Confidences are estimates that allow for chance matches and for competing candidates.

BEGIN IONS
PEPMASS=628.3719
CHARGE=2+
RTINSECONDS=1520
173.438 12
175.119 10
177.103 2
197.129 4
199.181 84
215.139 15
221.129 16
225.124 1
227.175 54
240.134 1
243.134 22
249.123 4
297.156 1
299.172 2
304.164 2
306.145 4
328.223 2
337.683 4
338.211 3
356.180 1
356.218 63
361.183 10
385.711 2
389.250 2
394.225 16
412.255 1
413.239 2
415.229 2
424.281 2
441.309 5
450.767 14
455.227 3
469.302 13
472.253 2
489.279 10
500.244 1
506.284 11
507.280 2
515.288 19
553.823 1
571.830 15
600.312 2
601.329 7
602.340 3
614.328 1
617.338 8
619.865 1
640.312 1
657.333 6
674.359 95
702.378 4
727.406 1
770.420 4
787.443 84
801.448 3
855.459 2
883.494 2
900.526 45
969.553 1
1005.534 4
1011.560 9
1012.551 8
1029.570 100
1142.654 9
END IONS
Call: IIEILGQKGER (99%)
Matched intensity: 90%; Bond coverage: 10 of 10; Protein match: Ribonuclease R (rnr, Q185A2); Organism: Clostridioides difficile; Neutral mass: 1254.729 Da
Assignments: y1 175.119 | a2 199.181 | int(IE-28) 215.139 | int(IE-18) 225.124 | b2 227.175 | int(IE) 243.134 | int(LGQ) 299.172 | y2 304.164 | a3 328.223 | y6^2+ 337.683 | b3-18 338.211 | b3 356.218 | y3 361.183 | y7-17^2+ 385.711 | y7^2+ 394.225 | int(ILGQ) 412.255 | int(EILG) 413.239 | a4 441.309 | y8^2+ 450.767 | b4 469.302 | y4-17 472.253 | y4 489.279 | y9-18^2+ 506.284 | y9^2+ 515.288 | y10^2+ 571.830 | y5-17 600.312 | y5 617.338 | parent-17^2+ 619.865 | y6-17 657.333 | y6 674.359 | y7-17 770.420 | y7 787.443 | y8-17 883.494 | y8 900.526 | y9-18 1011.560 | y9-17 1012.551 | y9 1029.570 | y10 1142.654

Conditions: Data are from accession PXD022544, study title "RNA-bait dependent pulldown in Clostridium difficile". Species of origin: Clostridioides difficile 630. Bait RNAs coupled to adaptor-biotin streptavidin Dynabeads M-270; lysate applied, washed, eluted with LDS sample buffer; LC-MS/MS on Orbitrap Fusion. Conditions of this sample: strain: 630; material: cell lysate; extract: RNA-bait pull-down eluate (streptavidin beads). The protease used was trypsin. Run on Orbitrap Fusion, fragmented with HCD.